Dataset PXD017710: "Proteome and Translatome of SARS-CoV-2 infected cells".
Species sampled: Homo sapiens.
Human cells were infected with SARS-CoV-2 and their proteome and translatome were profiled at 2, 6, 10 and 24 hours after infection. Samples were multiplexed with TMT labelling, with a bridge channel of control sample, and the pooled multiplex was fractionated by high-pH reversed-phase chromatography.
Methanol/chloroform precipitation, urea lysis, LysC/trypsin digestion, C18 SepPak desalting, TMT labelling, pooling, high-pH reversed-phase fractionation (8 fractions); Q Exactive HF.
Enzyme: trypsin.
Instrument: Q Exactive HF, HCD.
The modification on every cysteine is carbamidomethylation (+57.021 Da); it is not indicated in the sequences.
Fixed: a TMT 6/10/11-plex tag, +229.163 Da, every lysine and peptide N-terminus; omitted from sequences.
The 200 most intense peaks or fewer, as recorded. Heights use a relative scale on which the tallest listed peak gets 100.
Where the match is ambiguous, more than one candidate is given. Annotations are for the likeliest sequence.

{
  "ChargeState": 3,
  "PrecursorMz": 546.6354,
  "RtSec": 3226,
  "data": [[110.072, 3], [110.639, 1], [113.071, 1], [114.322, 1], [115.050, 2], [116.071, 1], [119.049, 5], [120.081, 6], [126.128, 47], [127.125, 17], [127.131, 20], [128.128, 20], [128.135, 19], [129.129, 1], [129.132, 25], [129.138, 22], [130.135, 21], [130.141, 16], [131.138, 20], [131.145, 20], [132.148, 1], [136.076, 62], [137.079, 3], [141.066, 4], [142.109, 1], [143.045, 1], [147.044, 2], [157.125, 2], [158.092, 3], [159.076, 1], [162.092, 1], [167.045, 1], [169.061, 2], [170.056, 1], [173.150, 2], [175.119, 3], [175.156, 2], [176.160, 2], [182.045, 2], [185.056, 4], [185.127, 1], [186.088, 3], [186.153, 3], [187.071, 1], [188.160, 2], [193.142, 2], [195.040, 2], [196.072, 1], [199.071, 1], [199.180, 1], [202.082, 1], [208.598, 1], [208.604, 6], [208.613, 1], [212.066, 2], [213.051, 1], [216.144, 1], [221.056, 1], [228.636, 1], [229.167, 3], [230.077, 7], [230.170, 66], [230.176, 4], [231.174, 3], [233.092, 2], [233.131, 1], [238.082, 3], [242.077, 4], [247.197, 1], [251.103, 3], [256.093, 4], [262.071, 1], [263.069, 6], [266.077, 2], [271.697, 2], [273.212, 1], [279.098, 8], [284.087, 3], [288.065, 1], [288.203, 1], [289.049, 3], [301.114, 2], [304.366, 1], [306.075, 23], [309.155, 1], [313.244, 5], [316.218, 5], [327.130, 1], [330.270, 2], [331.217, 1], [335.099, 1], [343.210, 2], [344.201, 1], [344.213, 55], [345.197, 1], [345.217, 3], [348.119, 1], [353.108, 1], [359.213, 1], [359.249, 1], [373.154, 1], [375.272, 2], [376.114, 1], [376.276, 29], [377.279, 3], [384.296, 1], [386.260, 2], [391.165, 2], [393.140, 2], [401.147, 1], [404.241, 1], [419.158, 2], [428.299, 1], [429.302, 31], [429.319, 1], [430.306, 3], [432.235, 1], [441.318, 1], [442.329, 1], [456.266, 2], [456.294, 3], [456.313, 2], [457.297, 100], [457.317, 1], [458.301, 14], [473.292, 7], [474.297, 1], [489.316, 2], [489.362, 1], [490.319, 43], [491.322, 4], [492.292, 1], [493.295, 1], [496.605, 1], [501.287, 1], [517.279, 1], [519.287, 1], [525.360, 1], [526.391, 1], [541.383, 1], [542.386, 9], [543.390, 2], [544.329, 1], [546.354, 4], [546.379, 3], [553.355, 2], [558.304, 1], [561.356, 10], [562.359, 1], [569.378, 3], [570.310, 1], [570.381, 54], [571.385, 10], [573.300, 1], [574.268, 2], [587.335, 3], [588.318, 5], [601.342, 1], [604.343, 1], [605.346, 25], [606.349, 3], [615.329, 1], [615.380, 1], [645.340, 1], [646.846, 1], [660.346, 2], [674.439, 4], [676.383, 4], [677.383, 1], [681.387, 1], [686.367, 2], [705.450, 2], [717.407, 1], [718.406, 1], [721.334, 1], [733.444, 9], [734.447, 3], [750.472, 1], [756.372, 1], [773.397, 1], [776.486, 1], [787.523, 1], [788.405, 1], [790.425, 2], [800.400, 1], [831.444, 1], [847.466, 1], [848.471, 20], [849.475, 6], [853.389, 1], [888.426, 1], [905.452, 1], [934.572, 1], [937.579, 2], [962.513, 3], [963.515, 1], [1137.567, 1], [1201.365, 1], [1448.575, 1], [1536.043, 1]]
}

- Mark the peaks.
  y1 +K (376.276), y2 +N (490.319), y3 +D (605.346), y4 +A (676.383), y5 +N (790.425), y6 +D (905.452), y9+++ +LIY (432.235), b1 +N (344.213), b2 +L (457.297), b3 +I (570.381), b4 +Y (733.444), b5 +D (848.471), b6 +N (962.513), y1-NH3 (359.249), y2-NH3 (473.292), y3-H2O (587.335), y3-NH3 (588.318), y5-NH3 (773.397), y6-NH3 (888.426), b3-NH3 (553.355), b5-NH3 (831.444), a1 (316.218), a2 (429.302), a3 (542.386), a4 (705.450), int NA-CO (158.092), int AD-CO (159.076), int NA (186.088), int AD (187.071), int DN-CO (202.082), int DN (230.077), int YD-CO (251.103), int YD (279.098), int DNA (301.114), int YDN (393.140), imm(Y) (136.076), tag ion (230.170), tag reporter (126.128), tag reporter (127.125), tag reporter (127.131), tag reporter (128.128), tag reporter (128.135), tag reporter (129.129), tag reporter (129.132), tag reporter (129.138), tag reporter (130.135), tag reporter (130.141), tag reporter (131.138), tag reporter (131.145), tag reporter iso1 (132.148), imm(Y) iso1 (137.079), tag ion iso1 (231.174), b1 iso1 (345.217), y1 iso1 (377.279), a2 iso1 (430.306), b2 iso1 (458.301), y2-NH3 iso1 (474.297), y2 iso1 (491.322), a3 iso1 (543.390), b3 iso1 (571.385), y3 iso1 (606.349), y4 iso1 (677.383), b4 iso1 (734.447), b5 iso1 (849.475), b6 iso1 (963.515)

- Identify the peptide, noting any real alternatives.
  NLIYDNADNK (firm)